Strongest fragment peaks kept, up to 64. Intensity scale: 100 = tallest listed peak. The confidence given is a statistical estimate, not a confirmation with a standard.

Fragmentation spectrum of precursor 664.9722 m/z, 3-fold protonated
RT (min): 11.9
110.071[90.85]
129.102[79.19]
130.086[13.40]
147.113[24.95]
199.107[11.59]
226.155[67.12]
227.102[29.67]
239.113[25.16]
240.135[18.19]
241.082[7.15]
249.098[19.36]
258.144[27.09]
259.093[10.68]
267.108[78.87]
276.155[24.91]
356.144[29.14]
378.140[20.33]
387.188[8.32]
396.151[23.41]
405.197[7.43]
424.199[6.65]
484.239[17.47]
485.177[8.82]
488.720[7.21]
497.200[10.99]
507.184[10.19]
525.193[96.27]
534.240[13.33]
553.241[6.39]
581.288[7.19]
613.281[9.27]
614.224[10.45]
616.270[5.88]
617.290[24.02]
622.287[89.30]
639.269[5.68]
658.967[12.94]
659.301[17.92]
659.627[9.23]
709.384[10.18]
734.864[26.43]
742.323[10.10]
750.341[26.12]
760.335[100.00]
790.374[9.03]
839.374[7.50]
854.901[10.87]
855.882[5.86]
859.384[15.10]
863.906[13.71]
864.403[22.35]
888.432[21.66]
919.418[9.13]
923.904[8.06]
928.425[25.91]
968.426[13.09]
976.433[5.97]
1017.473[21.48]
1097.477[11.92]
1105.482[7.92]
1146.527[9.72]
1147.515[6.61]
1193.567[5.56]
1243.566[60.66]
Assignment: HEEEPKPEEKPEEEEK
Estimated probability: 0.99
Next best: nothing close
Modified residues: none
Error: -0.6 ppm
Share of listed intensity explained: 92%
Bonds covered: 13 of 15
Ions assigned:
110.071[90.85] (H immonium)
129.102[79.19] (y1-18)
130.086[13.40] (y1-17)
147.113[24.95] (y1)
199.107[11.59] (int(EP-28))
226.155[67.12] (int(PK))
227.102[29.67] (int(EP))
239.113[25.16] (a2)
240.135[18.19] (unknown)
241.082[7.15] (int(EE-18))
249.098[19.36] (b2-18)
258.144[27.09] (y2-18)
259.093[10.68] (int(EE))
267.108[78.87] (b2)
276.155[24.91] (y2)
356.144[29.14] (int(EEP))
378.140[20.33] (b3-18)
387.188[8.32] (y3-18)
396.151[23.41] (b3)
405.197[7.43] (y3)
424.199[6.65] (b7^2)
484.239[17.47] (int(EEPK))
485.177[8.82] (unknown)
488.720[7.21] (b8^2)
497.200[10.99] (a4)
507.184[10.19] (b4-18)
525.193[96.27] (b4)
534.240[13.33] (y4)
553.241[6.39] (b9^2)
581.288[7.19] (int(PKPEE))
613.281[9.27] (y10-18^2)
614.224[10.45] (unknown)
616.270[5.88] (unknown)
617.290[24.02] (b10^2)
622.287[89.30] (y10^2)
639.269[5.68] (unknown)
658.967[12.94] (precursor-18^3)
659.301[17.92] (precursor-17^3)
659.627[9.23] (unknown)
709.384[10.18] (int(PKPEEK))
734.864[26.43] (y12^2)
742.323[10.10] (y6-18)
750.341[26.12] (b6)
760.335[100.00] (y6)
790.374[9.03] (y13-18^2)
839.374[7.50] (unknown)
854.901[10.87] (y14-18^2)
855.882[5.86] (unknown)
859.384[15.10] (b14^2)
863.906[13.71] (y14^2)
864.403[22.35] (y14^2 isotope)
888.432[21.66] (y7)
919.418[9.13] (y15-18^2)
923.904[8.06] (b15^2)
928.425[25.91] (y15^2)
968.426[13.09] (unknown)
976.433[5.97] (b8)
1017.473[21.48] (y8)
1097.477[11.92] (unknown)
1105.482[7.92] (b9)
1146.527[9.72] (unknown)
1147.515[6.61] (unknown)
1193.567[5.56] (unknown)
1243.566[60.66] (y10)

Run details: Conditions of this sample: run type: standard. Fragmentation method: HCD. The sample consists of synthetic peptides.